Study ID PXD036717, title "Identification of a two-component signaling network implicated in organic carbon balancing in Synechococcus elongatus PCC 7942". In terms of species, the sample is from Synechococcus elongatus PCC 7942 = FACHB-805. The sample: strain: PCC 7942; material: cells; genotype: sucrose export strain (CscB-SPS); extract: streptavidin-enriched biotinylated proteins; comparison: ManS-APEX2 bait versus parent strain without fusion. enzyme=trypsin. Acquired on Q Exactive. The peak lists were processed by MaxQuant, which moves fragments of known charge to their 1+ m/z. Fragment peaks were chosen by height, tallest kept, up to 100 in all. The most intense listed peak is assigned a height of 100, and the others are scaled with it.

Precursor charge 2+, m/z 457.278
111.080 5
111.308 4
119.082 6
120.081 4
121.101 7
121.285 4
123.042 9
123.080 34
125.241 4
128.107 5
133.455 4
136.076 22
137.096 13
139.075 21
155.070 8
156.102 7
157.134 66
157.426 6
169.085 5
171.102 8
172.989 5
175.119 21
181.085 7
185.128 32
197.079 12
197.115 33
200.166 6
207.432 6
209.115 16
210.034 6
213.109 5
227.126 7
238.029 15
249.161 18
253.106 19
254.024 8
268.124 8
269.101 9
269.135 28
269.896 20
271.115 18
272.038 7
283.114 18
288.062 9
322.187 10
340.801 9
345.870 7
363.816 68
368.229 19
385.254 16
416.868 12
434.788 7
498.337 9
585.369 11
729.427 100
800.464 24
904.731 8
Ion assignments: y1 +R = 175.119; y3 +PL = 385.254; y4 +L = 498.337; y5 +S = 585.369; y7 +GS = 729.427; y8 +A = 800.464; b2 +LA = 185.128; y3-NH3 = 368.229; a2 = 157.134
Top hit: LAGSSLPLR [99%]
Monoisotopic mass: 912.5393 Da
Share of listed intensity explained: 34%
Cleavages seen: 6 of 8
Protein: ATP phosphoribosyltransferase regulatory subunit (hisZ, Q55267)
Location: 90-98
Organism: Synechococcus elongatus
Precursor neutral mass: 912.541 Da
Residues whose order the peaks leave open: G3-S4, P7-L8